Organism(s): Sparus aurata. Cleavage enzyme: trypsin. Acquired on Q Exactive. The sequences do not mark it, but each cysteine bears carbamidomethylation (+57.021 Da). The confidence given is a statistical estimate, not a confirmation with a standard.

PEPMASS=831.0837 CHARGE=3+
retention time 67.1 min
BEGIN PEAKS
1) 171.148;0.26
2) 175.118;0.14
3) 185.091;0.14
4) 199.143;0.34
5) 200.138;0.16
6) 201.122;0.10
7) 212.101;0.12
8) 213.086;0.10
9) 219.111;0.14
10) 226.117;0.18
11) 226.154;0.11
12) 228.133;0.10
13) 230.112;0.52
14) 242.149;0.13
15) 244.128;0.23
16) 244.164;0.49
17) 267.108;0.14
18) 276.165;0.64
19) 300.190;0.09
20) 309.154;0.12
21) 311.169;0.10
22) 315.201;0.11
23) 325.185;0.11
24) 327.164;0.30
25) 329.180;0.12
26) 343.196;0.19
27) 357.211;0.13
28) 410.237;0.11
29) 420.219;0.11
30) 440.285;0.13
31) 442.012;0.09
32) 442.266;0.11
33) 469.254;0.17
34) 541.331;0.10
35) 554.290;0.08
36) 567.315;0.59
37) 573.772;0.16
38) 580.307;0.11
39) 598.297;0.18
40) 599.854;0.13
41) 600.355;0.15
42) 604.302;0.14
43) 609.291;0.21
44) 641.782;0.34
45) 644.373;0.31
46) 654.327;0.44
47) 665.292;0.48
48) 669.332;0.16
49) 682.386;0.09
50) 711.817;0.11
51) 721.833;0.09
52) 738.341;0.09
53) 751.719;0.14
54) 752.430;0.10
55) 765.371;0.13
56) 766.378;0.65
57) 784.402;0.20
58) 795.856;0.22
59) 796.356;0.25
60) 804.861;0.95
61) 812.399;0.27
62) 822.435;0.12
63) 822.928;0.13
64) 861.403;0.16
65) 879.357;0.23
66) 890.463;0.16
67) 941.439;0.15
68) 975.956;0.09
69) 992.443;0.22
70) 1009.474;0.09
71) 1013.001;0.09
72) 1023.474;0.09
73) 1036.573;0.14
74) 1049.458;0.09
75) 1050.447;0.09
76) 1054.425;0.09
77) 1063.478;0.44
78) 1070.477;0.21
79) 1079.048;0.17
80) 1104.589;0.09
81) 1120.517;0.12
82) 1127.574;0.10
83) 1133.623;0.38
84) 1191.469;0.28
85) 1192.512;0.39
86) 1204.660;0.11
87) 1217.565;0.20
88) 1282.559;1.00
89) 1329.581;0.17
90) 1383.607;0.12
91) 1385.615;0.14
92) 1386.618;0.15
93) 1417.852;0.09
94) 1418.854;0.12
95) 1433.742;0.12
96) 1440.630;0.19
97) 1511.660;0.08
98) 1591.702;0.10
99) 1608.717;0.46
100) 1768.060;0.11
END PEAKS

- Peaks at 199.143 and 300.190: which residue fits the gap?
  The interval measures 101.047 and matches threonine (T), residue mass 101.048.

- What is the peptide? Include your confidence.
  VVTQLAGTLPAGTPDEEGTPHSASR
Reliability: 99%
Alternatives: -

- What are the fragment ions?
    175.118 y1
  420.219 y4
  654.327 y6
  812.399 y8
  941.439 y9
  1070.477 y10
  1282.559 y12
  641.782 y12 2+
  1383.607 y13
  1440.630 y14
  1511.660 y15
  1608.717 y16
  804.861 y16 2+
  861.403 y17 2+
  975.956 y20 2+
  199.143 b2
  300.190 b3
  541.331 b5
  711.817 y14-H2O 2+
  1591.702 y16-NH3
  795.856 y16-H2O 2+
  796.356 y16-NH3 2+
  410.237 b4-H2O
  752.430 b8-H2O
  171.148 a2
  212.101 int AGT-H2O
  226.117 int PAG
  230.112 int AGT
  242.149 int LAG
  311.169 int VTQ-H2O
  325.185 int TQL-H2O
  327.164 int PAGT
  329.180 int VTQ
  343.196 int TQL
  442.266 int VTQL